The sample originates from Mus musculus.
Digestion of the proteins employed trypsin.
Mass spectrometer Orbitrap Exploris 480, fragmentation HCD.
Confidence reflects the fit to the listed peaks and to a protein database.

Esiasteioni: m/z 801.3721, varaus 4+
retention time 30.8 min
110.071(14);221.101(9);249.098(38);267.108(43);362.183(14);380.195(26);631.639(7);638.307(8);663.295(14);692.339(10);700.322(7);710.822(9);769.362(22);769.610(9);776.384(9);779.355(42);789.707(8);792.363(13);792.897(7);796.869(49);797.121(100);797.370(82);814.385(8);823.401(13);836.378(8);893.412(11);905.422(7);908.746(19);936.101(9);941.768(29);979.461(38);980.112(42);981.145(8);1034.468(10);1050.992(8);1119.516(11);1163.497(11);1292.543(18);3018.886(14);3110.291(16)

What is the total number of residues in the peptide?
It contains 26 residues.

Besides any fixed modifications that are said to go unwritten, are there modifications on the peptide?
No modifications to list.

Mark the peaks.
110.071 (imm H); 249.098 (b2-18); 267.108 (b2); 362.183 (b3-18); 380.195 (b3); 663.295 (y5); 700.322 (b12-18^2); 710.822 (y11^2); 776.384 (y6); 779.355 (y12^2); 796.869 (prec-18^4); 797.121 (prec-17^4); 797.370 (prec-17^4+i); 814.385 (b14-18^2); 893.412 (y14^2); 905.422 (y7); 908.746 (y22^3); 941.768 (y23^3); 979.461 (y24^3); 1034.468 (y8); 1050.992 (y17^2); 1119.516 (y18^2); 1163.497 (y9); 1292.543 (y10)

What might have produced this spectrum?
EHIVGYHEHDSLLDHKEEEELTEEER (secure)

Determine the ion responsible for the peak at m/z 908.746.
At m/z 908.746: y22^3, corresponding to the last 22 residues (GYHEHDSLLDHKEEEELTEEER), charge 3+.

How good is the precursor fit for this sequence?
A theoretical m/z of 801.3694 puts the error at +3.3 ppm.

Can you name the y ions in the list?
y5, y6, y7, y8, y9, y10, y11, y12, y14, y17, y18, y22, y23 and y24.